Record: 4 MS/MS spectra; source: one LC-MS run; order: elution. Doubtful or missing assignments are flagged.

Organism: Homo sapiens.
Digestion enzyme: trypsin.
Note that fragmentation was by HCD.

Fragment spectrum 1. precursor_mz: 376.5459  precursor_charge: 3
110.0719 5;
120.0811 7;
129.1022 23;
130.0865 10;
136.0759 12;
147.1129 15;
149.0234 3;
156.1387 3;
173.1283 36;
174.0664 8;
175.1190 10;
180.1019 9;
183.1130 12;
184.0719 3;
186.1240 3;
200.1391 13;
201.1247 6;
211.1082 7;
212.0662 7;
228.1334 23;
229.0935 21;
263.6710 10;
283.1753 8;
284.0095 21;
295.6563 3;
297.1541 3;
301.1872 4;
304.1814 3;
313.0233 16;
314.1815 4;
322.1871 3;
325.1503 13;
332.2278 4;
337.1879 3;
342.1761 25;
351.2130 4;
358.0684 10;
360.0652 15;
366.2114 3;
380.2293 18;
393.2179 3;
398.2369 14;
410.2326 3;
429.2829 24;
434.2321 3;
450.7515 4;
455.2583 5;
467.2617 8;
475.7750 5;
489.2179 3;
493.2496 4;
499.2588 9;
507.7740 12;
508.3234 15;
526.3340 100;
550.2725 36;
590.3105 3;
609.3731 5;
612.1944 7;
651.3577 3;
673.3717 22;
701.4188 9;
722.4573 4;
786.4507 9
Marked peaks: 147.1129 = y1+ +K; 332.2278 = y3+ +GK; 429.2829 = y4+ +P; 526.3340 = y5+ +P; 263.6710 = y5++; 673.3717 = y6+ +M[Oxidation]; 337.1879 = y6++; 786.4507 = y7+ +L; 450.7515 = y8++ +N; 507.7740 = y9++ +N; 228.1334 = b2+ +IN; 342.1761 = b3+ +N; 455.2583 = b4+ +L; 129.1022 = y1-H2O+; 130.0865 = y1-NH3+; 609.3731 = y6-CH4SO+; 722.4573 = y7-CH4SO+; 475.7750 = y9-CH4SO++; 499.2588 = y9-NH3++; 211.1082 = b2-NH3+; 325.1503 = b3-NH3+; 200.1391 = a2+; 314.1815 = a3+; 186.1240 = int GK; 229.0935 = int NN; 283.1753 = int PGK; 380.2293 = int PPGK
Best hit: INNLM[Oxidation]PPGKK
ID confidence: 99%
Theoretical neutral mass: 1126.6169 Da | Matched intensity: 55% | Precursor neutral mass: 1126.616 Da

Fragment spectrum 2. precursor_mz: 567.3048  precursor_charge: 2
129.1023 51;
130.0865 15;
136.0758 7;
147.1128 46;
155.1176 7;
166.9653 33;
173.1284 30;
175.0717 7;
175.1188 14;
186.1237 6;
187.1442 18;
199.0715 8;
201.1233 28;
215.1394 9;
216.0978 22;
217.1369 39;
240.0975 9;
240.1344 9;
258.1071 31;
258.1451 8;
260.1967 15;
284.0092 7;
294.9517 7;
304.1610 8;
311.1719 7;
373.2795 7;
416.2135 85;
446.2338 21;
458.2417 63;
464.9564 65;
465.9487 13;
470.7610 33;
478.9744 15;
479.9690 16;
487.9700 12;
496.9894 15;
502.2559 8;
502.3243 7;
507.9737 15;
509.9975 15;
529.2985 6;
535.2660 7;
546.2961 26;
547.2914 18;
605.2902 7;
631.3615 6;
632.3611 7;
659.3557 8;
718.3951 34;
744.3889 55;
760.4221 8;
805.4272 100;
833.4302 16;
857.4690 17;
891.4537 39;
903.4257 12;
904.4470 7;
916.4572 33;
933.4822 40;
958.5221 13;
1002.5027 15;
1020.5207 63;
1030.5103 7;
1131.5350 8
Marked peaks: 147.1128 = y1+ +K; 260.1967 = y2+ +I; 373.2795 = y3+ +I; 502.3243 = y4+ +E; 631.3615 = y5+ +E; 718.3951 = y6+ +S; 805.4272 = y7+ +S; 933.4822 = y8+ +Q; 1020.5207 = y9+ +S; 201.1233 = b2+ +LS; 416.2135 = b4+ +QS; 129.1023 = y1-H2O+; 130.0865 = y1-NH3+; 916.4572 = y8-NH3+; 458.2417 = y8-H2O++; 1002.5027 = y9-H2O+; 502.2559 = y9-NH3++; 311.1719 = b3-H2O+; 173.1284 = a2+; 175.0717 = int SS; 216.0978 = int SQ
Best hit: LSQSSEEIIK
ID confidence: 99%
Theoretical neutral mass: 1132.5976 Da | Matched intensity: 49% | Precursor neutral mass: 1132.595 Da

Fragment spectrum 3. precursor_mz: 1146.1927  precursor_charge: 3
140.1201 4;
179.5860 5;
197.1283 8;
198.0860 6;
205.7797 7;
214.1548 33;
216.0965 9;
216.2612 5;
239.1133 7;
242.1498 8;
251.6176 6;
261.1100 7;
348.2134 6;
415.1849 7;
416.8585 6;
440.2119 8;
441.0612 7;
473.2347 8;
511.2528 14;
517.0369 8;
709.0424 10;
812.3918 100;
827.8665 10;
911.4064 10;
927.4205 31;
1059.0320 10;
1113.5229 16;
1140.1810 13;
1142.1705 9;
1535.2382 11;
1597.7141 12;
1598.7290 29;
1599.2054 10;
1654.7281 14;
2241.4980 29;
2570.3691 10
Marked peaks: 473.2347 = y3+ +YYK; 812.3918 = y6+ +PNQ; 927.4205 = y7+ +D; 1113.5229 = y9+ +SV; 1597.7141 = y13+; 1654.7281 = y14+ +G; 827.8665 = y14++; 242.1498 = b2+ +QL; 440.2119 = b4-NH3+; 511.2528 = b5-NH3+; 214.1548 = a2+; 1140.1810 = p-NH3+++; 198.0860 = int SQ-H2O; 216.0965 = int SQ; 239.1133 = int HT; 1598.7290 = y13+ 13C
Best hit: QLSQATAAATNHTTDNGVGPEEESVDPNQYYK isolated at M+1
ID confidence: 60%
Precursor neutral mass: 3435.556 Da (M+1 peak)

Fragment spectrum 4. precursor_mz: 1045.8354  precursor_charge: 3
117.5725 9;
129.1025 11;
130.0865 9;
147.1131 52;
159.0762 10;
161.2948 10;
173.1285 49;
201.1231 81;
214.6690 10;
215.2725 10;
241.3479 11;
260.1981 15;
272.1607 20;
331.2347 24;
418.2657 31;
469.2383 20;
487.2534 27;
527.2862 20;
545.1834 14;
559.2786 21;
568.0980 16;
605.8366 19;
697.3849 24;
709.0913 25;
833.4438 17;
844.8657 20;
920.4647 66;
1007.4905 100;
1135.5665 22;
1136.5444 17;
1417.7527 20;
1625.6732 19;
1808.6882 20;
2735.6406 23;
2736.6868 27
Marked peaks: 147.1131 = y1+ +K; 260.1981 = y2+ +I; 331.2347 = y3+ +A; 418.2657 = y4+ +S; 833.4438 = y8+; 920.4647 = y9+ +S; 1007.4905 = y10+ +S; 1135.5665 = y11+ +Q; 201.1231 = b2+ +TV; 272.1607 = b3+ +A; 487.2534 = b5+ +SQ; 697.3849 = b7+ +PI; 129.1025 = y1-H2O+; 130.0865 = y1-NH3+; 559.2786 = y11-H2O++; 469.2383 = b5-H2O+; 173.1285 = a2+; 159.0762 = int AS; 527.2862 = int PISTQ
Best hit: TVASQPISTQTLVEGENDEQSSTDQASAIK isolated at M+1
ID confidence: 70%
Other contenders: TVASQPISTQTLVEGEN[Deamidated]DEQSSTDQASAIK, 5%; TVASQPISTQTLVEGENDEQ[Deamidated]SSTDQASAIK, 5%; TVASQPISTQ[Deamidated]TLVEGENDEQSSTDQASAIK, 5%
Precursor neutral mass: 3134.484 Da (M+1 peak)